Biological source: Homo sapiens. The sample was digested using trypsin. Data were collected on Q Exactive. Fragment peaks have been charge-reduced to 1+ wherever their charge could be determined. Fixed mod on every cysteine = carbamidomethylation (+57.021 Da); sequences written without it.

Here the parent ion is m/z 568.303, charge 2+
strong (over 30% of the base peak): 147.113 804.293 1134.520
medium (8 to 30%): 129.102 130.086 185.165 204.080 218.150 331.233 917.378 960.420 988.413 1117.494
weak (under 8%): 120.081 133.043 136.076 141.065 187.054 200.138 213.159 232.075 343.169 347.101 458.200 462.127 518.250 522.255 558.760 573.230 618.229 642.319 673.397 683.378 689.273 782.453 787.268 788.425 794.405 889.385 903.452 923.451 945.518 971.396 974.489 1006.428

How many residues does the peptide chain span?
Its length is 9 residues.

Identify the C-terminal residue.
Lysine (K).

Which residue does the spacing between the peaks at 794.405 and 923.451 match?
With a residue mass of 129.043, glutamate (E) matches the gap of 129.046.

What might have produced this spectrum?
#1 VLEYLNQEK (prob. 98%)

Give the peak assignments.
147.113 → y1
794.405 → y6
923.451 → y7
213.159 → b2
129.102 → y1-H2O
130.086 → y1-NH3
185.165 → a2
136.076 → imm(Y)

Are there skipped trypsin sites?
It has none.

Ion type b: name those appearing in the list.
b2.